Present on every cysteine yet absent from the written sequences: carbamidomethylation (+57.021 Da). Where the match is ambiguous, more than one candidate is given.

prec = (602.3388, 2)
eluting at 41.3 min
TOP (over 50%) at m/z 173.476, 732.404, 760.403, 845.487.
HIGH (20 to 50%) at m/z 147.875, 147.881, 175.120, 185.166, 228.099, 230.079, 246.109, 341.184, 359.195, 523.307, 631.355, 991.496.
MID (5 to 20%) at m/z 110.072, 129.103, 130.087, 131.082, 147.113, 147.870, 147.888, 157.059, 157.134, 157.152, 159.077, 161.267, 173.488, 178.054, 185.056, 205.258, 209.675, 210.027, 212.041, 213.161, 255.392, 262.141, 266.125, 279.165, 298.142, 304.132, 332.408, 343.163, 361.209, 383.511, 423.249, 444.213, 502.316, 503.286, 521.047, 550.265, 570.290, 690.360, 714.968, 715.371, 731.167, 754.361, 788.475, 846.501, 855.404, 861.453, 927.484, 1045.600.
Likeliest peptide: SASLITEQAKR, probability 99%
Modified residues: none; Chemical formula: C50H90N16O18; Error: +1.0 ppm; Intensity explained: 39%; Bonds covered: 7 of 10; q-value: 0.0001; Taxon: Nitratidesulfovibrio vulgaris; Neutral mass: 1202.663 Da
Marked peaks:
a2: 131.082
b2: 159.077
y1: 175.120
b3-H2O: 228.099
b3: 246.109
b4-H2O: 341.184
b4: 359.195
y7(2+): 423.249
y4: 502.316
y9(2+): 523.307
y5: 631.355
y6-NH3: 715.371
y6: 732.404
y7: 845.487
y9: 1045.600

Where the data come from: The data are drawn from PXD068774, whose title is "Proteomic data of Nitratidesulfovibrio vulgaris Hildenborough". The sample is from Nitratidesulfovibrio vulgaris str. Hildenborough. Sample conditions: strain: Hildenborough DSM 644; material: whole cell pellet; treatment: no sulfamethoxazole; dose: 0 µM; medium: hydrogen, acetate, sulfate; time: day 31, late stationary phase; extract: tryptic digest of crude extract. The protease used was trypsin. Run on Orbitrap Fusion, fragmented with HCD.